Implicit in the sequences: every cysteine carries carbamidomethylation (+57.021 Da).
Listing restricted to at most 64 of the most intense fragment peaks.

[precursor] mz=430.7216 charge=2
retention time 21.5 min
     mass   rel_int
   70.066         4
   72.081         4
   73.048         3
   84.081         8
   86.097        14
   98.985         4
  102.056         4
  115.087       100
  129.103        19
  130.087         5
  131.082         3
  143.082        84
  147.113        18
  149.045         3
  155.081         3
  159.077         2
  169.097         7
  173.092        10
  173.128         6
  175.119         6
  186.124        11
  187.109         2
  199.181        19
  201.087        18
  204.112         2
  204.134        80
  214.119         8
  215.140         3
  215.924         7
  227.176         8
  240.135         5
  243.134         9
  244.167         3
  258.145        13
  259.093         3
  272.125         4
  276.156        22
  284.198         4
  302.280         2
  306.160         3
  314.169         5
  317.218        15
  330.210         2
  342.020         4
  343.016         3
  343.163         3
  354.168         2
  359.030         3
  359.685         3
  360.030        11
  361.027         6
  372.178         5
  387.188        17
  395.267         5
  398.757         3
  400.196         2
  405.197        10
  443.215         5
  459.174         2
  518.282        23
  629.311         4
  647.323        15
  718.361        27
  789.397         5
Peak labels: 115.087 a2; 143.082 b2; 718.361 y6; 518.282 y4; 276.156 y2; 129.103 y1-H2O; 201.087 internal AE; 147.113 y1; 387.188 y3-H2O; 647.323 y5; 86.097 immonium L/I; 258.145 y2-H2O; 186.124 a3; 405.197 y3; 173.092 internal AE-CO; 243.134 internal EI; 214.119 b3; 84.081 immonium K-NH3; 789.397 y7; 314.169 internal AEI; 130.087 y1-NH3; 443.215 internal AEIE; 372.178 internal EIE; 102.056 immonium E; 629.311 y5-H2O; 272.125 internal AAE; 343.163 b4; 215.140 internal EI-CO; 259.093 internal EE; 359.685 y6++; 354.168 internal EIE-H2O
Candidate peptides:
- AAAEIEEK (confidence 99%)
PTMs: none
Molecular formula: C36H61N9O15
Mass error: -0.1 ppm
Intensity explained: 67%
Backbone bonds with an ion: 7 of 7
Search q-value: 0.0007
Neutral mass: 859.429 Da
Stretches of unproven order: none

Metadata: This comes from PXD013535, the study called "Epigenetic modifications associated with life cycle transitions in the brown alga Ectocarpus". In terms of species, the sample is from Ectocarpus siliculosus. Sample details: strain: Ec32; material: histones from isolated nuclei; extract: acid-extracted histones, SDS-PAGE gel band, protease digest. Proteins were proteolysed with trypsin. Mass spectrometer Q Exactive HF-X, fragmentation HCD.